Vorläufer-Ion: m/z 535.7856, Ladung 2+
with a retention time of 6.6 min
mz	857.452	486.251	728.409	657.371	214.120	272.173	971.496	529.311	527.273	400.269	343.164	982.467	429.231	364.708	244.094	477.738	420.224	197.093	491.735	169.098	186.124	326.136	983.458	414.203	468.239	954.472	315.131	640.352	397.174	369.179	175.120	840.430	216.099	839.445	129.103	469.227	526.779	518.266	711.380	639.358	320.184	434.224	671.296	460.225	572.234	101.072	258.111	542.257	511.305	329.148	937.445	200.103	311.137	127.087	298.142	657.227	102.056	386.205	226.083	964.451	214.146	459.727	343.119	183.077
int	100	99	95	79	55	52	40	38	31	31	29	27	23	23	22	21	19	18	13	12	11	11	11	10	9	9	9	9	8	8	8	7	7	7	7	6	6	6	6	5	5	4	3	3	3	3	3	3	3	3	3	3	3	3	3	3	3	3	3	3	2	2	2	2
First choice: VNEAQEKPR
Confidence in the match: 99%
Other contenders: none in contention
Modified residues: none
Mass error: +4.7 ppm
Share of listed intensity explained: 87%
Bond coverage: 8 of 8
Neutral mass: 1069.557 Da
Residues the ladder does not order: none
Labelled peaks:
175.120 → y1+
272.173 → y2+
400.269 → y3+
529.311 → y4+
657.371 → y5+
728.409 → y6+
364.708 → y6++
857.452 → y7+
429.231 → y7++
971.496 → y8+
486.251 → y8++
214.120 → b2+
343.164 → b3+
414.203 → b4+
542.257 → b5+
671.296 → b6+
511.305 → y4-H2O+
639.358 → y5-H2O+
320.184 → y5-H2O++
711.380 → y6-NH3+
839.445 → y7-H2O+
840.430 → y7-NH3+
420.224 → y7-H2O++
954.472 → y8-NH3+
477.738 → y8-NH3++
197.093 → b2-NH3+
326.136 → b3-NH3+
397.174 → b4-NH3+
186.124 → a2+
386.205 → a4+
526.779 → prec-H2O++
527.273 → prec-NH3++
200.103 → internal AQ
216.099 → internal NE-CO
226.083 → internal NE-H2O
244.094 → internal NE
258.111 → internal QE
311.137 → internal EAQ-H2O
315.131 → internal NEA
329.148 → internal EAQ
101.072 → Imm-Q
102.056 → Imm-E

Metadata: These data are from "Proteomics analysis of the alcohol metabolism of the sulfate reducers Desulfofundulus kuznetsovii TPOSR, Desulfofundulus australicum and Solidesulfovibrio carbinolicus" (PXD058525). Label-free proteomics of sulfate-reducing bacteria grown on different alcohols as electron donors, with lactate as a non-alcohol control, to identify the alcohol dehydrogenases and aldehyde oxidoreductases used. Desulfofundulus kuznetsovii TPOSR was grown on methanol, ethanol, propanediols, butanol, pentanol and heptanol, with and without cobalt and vitamin B12. Desulfofundulus australicum and Solidesulfovibrio carbinolicus were grown on methanol, ethanol and lactate, in biological triplicates. The sample: material: cells; genotype: wild type; treatment: electron donor: methanol; dose: 20 mM; medium: sulfate basal medium with cobalt and vitamin B12; time: mid-exponential phase. Peptides were produced with trypsin as the protease. Measured on Orbitrap Exploris 480 (HCD).